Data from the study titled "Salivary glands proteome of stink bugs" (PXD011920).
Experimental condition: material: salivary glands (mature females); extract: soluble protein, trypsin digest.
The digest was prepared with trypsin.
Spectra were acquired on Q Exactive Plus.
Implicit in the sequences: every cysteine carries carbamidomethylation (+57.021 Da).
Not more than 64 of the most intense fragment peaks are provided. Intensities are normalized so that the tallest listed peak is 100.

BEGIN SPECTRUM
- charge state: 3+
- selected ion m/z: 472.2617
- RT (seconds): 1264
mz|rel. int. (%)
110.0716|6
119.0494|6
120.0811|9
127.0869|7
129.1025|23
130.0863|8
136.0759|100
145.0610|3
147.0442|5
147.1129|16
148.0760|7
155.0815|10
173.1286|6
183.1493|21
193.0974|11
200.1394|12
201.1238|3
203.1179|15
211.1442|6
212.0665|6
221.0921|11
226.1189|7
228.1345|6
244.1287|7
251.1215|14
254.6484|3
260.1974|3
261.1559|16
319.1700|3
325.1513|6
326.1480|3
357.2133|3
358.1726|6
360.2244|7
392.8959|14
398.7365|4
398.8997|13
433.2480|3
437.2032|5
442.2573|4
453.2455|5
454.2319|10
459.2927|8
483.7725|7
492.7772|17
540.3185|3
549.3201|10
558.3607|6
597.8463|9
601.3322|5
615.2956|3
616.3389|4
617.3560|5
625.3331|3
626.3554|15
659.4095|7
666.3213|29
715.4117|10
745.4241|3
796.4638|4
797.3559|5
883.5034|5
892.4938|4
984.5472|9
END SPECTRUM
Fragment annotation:
| m/z | ion |
|---|---|
| 147.1129 | y1 +K |
| 261.1559 | y2 +N |
| 360.2244 | y3 +V |
| 459.2927 | y4 +V |
| 558.3607 | y5 +V |
| 659.4095 | y6 +T |
| 796.4638 | y7 +H |
| 398.7365 | y7 2+ |
| 883.5034 | y8 +S |
| 442.2573 | y8 2+ |
| 984.5472 | y9 +T |
| 492.7772 | y9 2+ |
| 549.3201 | y10 2+ +I |
| 597.8463 | y11 2+ +P |
| 398.8997 | y11 3+ |
| 626.3554 | y12 2+ +G |
| 221.0921 | b2 +YG |
| 129.1025 | y1-H2O |
| 130.0863 | y1-NH3 |
| 244.1287 | y2-NH3 |
| 433.2480 | y8-H2O 2+ |
| 483.7725 | y9-H2O 2+ |
| 540.3185 | y10-H2O 2+ |
| 617.3560 | y12-H2O 2+ |
| 193.0974 | a2 |
| 127.0869 | GP-CO internal |
| 155.0815 | GP internal |
| 173.1286 | TV-CO internal |
| 183.1493 | PI-CO internal |
| 201.1238 | TV internal |
| 211.1442 | PI internal |
| 326.1480 | TSH internal |
| 110.0716 | imm H |
| 136.0759 | imm Y |
Sequences that fit:
- YGPITSHTVVVNK | high
Molecular formula: C64H103N17O19; Precursor mass error: +1.2 ppm; Matched intensity: 65%; Backbone bonds with an ion: 12 of 12; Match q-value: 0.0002; Observed mass: 1413.763 Da; Stretches of unproven order: none